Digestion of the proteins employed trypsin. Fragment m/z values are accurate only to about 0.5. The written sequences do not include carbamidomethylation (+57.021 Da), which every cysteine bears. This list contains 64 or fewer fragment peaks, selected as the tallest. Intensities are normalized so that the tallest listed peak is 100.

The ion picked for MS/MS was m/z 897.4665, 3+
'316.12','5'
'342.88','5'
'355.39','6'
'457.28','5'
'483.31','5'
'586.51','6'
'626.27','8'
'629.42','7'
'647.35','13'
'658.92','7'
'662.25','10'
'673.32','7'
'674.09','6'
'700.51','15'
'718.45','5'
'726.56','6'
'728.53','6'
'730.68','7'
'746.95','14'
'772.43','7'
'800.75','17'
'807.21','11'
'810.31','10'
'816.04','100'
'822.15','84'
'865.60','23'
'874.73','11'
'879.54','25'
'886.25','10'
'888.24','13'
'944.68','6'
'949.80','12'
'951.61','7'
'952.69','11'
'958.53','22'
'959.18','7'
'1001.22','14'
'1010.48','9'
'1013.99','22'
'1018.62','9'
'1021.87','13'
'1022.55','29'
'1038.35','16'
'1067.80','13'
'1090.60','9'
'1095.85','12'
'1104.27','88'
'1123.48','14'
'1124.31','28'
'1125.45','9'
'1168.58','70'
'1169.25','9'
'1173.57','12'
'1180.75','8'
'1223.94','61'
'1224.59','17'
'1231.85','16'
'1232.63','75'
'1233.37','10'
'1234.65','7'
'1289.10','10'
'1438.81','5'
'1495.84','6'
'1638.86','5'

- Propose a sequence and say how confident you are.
    IIQEYQDAEGNLK[+8.0142]IDQDIINDVK[+8.0142], near certain

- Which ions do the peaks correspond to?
  1104.27 y19 2+; 822.15 y21 3+; 1232.63 y21 2+; 1168.58 y20 2+; 1022.55 y18 2+; 865.60 y15 2+; 958.53 y17 2+; 800.75 y14 2+; 746.95 b13-H2O 2+; 647.35 b5; 952.69 y8; 1289.10 y22 2+; 1090.60 b9; 1180.75 y10; 658.92 y11 2+; 629.42 b5-H2O; 772.43 y13 2+; 483.31 y4